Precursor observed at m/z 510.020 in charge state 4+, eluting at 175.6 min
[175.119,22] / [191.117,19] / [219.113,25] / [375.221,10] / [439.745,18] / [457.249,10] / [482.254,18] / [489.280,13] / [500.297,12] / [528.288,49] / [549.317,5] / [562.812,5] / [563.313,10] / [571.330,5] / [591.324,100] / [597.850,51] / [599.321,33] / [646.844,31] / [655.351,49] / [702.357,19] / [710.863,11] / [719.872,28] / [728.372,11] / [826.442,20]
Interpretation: TRAQAAEQGFVETLFGRR, secure, 99%
Formula: C88H141N29O27
Intensity explained: 69%
Measured neutral mass: 2036.051 Da
Stretches of unproven order: T1-Q4, T13-R17
Annotated peaks:
175.119	y1 +R
375.221	y6++
439.745	y7++ +E
489.280	y8++ +V
562.812	y9++ +F
591.324	y10++ +G
655.351	y11++ +Q
719.872	y12++ +E
457.249	b4
528.288	b5 +A
599.321	b6 +A
728.372	b7 +E
646.844	y11-NH3++
710.863	y12-H2O++
571.330	a6

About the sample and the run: Sample organism: Pseudomonas putida KT2440. Conditions of this sample: strain: PaW85 (KT2440 isogenic); material: whole cells; genotype: rluA deletion; medium: M9 glucose + casamino acids; time: mid-log phase. Digestion was done with trypsin. What were the spectra measured on? LTQ Orbitrap XL.